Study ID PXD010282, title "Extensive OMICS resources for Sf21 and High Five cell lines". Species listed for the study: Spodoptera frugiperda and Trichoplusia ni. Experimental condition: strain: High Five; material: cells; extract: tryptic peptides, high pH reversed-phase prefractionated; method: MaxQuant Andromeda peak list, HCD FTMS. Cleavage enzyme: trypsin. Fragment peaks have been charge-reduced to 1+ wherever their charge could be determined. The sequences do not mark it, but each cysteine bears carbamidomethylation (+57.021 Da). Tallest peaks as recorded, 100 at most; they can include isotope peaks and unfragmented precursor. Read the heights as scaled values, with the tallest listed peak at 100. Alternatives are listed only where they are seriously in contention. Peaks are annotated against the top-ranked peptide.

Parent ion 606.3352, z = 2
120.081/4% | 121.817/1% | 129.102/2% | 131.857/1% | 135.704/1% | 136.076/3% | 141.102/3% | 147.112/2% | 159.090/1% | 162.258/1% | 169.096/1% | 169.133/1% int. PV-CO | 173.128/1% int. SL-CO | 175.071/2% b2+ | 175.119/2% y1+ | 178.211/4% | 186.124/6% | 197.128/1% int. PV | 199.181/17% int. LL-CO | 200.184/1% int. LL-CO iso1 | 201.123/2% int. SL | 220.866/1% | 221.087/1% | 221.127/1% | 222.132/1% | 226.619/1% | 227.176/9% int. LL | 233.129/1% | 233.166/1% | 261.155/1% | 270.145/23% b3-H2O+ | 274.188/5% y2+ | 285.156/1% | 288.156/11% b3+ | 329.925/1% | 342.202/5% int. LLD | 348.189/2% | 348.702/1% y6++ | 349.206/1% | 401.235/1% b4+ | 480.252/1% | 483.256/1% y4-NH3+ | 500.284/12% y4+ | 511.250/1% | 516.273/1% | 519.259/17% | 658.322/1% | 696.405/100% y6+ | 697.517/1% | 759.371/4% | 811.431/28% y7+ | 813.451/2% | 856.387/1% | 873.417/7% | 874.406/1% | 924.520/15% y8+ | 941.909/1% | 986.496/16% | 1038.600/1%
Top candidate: SSLLDPVPEVR
Certainty: high, 99%
Mods: none; Elemental formula: C53H90N14O18; Calculated mass: 1210.6558 Da; Matched intensity: 71%; Cleavages seen: 7 of 10; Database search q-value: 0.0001; Precursor neutral mass: 1210.656 Da